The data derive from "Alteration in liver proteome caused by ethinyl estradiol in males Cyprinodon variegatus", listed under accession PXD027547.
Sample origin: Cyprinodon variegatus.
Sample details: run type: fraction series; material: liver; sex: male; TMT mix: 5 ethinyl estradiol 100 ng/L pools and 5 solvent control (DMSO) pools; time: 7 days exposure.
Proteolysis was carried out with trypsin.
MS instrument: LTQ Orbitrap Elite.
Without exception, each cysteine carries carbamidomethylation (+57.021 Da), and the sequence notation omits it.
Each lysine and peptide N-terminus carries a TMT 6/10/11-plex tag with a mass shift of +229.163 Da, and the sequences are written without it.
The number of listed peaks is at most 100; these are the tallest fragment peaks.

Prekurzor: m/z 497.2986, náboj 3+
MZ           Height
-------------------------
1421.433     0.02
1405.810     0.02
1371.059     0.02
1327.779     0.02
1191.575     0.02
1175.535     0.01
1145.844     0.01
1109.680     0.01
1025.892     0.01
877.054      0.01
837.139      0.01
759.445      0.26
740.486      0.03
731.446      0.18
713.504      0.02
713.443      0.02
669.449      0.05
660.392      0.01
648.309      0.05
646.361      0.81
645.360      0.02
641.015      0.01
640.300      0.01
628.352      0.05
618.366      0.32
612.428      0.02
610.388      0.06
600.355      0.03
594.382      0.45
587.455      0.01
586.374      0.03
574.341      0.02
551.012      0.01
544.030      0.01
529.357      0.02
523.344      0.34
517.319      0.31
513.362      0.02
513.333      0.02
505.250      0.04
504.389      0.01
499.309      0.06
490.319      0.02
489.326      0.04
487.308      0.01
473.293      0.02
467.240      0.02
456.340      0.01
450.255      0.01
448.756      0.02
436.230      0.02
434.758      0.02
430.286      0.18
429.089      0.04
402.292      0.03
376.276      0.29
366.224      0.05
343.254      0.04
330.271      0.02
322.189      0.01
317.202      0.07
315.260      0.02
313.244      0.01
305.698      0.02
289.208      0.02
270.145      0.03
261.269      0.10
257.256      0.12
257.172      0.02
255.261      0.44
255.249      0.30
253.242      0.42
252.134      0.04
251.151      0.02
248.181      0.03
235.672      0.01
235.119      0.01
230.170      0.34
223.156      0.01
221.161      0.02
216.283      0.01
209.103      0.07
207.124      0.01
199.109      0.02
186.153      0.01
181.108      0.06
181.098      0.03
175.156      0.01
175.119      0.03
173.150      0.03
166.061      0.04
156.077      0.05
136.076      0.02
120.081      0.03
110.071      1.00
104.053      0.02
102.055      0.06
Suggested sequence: SLSELHAFK (confidence 0.99)
Mods: only the fixed ones
Chemical formula: C63[13C]8H114N14[15N]2O18
Mass error: +2.3 ppm
Bonds covered: 8 of 8
Protein match: Hemoglobin subunit alpha-B-like (A0A3Q2FW46)
Location: 84-92
Species: Cyprinodon variegatus
Cleavage: one end was not made by the enzyme
Stretches of unproven order: none
Ion assignments:
m/z 102.055: Imm-E
m/z 110.071: Imm-H
m/z 120.081: Imm-F
m/z 181.108: HA-CO internal
m/z 209.103: HA internal
m/z 223.156: LH-CO internal
m/z 230.170: cleaved tag
m/z 251.151: LH internal
m/z 289.208: a1
m/z 317.202: b1
m/z 322.189: LHA internal
m/z 366.224: y4 2+
m/z 376.276: y1
m/z 402.292: a2
m/z 430.286: b2
m/z 448.756: b6 2+
m/z 489.326: a3
m/z 499.309: b3-H2O
m/z 517.319: b3
m/z 523.344: y2
m/z 594.382: y3
m/z 618.366: a4
m/z 628.352: b4-H2O
m/z 646.361: b4
m/z 731.446: y4
m/z 759.445: b5